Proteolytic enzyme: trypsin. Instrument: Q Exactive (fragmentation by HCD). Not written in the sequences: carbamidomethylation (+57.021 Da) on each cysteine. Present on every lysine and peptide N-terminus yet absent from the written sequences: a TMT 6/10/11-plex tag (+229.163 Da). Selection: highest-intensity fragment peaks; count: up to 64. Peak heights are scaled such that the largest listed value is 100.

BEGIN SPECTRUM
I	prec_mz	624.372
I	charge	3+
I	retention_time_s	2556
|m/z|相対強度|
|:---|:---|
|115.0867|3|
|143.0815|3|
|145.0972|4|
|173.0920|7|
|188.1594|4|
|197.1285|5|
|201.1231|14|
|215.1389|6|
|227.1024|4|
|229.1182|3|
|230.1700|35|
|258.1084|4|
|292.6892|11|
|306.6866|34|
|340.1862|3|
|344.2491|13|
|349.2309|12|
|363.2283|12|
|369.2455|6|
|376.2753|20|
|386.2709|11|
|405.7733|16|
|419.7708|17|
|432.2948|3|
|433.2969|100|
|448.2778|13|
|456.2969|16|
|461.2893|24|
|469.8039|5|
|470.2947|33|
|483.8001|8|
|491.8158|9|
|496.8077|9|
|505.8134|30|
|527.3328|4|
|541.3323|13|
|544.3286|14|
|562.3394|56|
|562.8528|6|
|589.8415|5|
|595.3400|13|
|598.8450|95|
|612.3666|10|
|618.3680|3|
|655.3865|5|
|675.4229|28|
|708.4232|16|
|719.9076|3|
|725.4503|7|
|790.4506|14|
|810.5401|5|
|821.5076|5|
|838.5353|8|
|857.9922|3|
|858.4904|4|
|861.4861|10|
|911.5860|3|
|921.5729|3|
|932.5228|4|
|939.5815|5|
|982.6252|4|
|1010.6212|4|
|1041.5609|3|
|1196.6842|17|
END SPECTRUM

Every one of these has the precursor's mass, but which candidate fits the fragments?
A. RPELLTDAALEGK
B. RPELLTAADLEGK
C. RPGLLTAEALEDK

RPELLTAADLEGK, choice B.

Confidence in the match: high, 99%
Peak identities: y2 433.2969; b9^2 598.8450; y3 562.3394; tag ion 230.1700; b3^2 306.6866; b6^2 470.2947; b7^2 505.8134; y4 675.4229; b6-H2O^2 461.2893; y1 376.2753; b5^2 419.7708; b9 1196.6842; b4-NH3 708.4232; y5 790.4506; y3-H2O 544.3286; int(DL-CO) 201.1231; b3-NH3 595.3400; b8^2 541.3323; b4^2 363.2283; b1 386.2709; y6 861.4861; b3 612.3666; b7-H2O^2 496.8077; b5 838.5353; int(TA) 173.0920; b4 725.4503; int(LT) 215.1389; b9-H2O^2 589.8415; a5 810.5401; b5-NH3 821.5076; b6 939.5815; b10^2 655.3865; int(LT-H2O) 197.1285; a7 982.6252; int(AAD) 258.1084; y7 932.5228; int(TA-CO) 145.0972; b7 1010.6212; int(PE) 227.1024; b6-H2O 921.5729; int(PEL) 340.1862; b11^2 719.9076; int(AA-CO) 115.0867; a6 911.5860; precursor-H2O^3 618.3680; int(DL) 229.1182; int(AA) 143.0815